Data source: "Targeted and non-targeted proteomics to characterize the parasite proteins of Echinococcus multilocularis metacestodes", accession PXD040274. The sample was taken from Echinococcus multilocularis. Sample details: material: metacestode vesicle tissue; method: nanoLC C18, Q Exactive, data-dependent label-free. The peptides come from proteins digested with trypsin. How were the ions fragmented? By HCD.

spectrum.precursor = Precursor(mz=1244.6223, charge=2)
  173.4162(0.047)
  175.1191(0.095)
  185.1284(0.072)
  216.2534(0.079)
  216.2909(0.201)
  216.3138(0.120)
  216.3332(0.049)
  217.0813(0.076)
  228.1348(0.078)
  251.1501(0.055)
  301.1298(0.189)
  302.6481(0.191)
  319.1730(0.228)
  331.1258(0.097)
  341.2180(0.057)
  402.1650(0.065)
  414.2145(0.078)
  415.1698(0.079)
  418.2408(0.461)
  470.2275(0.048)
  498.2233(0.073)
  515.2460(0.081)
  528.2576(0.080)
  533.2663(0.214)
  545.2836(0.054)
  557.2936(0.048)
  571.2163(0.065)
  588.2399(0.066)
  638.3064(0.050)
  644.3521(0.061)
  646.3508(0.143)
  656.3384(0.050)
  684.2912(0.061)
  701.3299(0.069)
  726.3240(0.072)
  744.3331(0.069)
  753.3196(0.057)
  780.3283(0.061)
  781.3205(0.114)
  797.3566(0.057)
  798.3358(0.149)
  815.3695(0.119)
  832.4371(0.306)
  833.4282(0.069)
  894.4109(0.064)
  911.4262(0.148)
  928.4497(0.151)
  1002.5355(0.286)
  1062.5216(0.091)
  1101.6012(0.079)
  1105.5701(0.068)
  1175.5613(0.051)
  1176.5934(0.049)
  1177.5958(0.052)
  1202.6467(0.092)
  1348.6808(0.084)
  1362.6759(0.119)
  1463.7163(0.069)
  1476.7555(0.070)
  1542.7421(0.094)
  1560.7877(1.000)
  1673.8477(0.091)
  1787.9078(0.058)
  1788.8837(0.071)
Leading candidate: IASENWNLPTC(cam)TVGLWIDVGSR
ID confidence: 0.99
Alternative assignments: nothing close
Modifications: carbamidomethylation on C11; Intensity explained: 67%; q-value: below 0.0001; Observed mass: 2487.230 Da; Residues whose order the peaks leave open: I1-A2, S3-N5, G14-L15, G20-S21
Fragment matches: y1 = 175.1191 | b2 = 185.1284 | internal-SE = 217.0813 | internal-NL = 228.1348 | internal-NW = 301.1298 | y3 = 319.1730 | internal-SEN = 331.1258 | internal-WNL = 414.2145 | internal-NWN = 415.1698 | y4 = 418.2408 | b5-NH3 = 498.2233 | b5 = 515.2460 | internal-NWNL = 528.2576 | y5 = 533.2663 | y6 = 646.3508 | b6-NH3 = 684.2912 | b6 = 701.3299 | b7-H2O = 797.3566 | b7-NH3 = 798.3358 | b7 = 815.3695 | y7 = 832.4371 | b8-NH3 = 911.4262 | b8 = 928.4497 | y9 = 1002.5355 | y10 = 1101.6012 | y11 = 1202.6467 | y12 = 1362.6759 | y13 = 1463.7163 | y14 = 1560.7877 | y15 = 1673.8477 | y16 = 1787.9078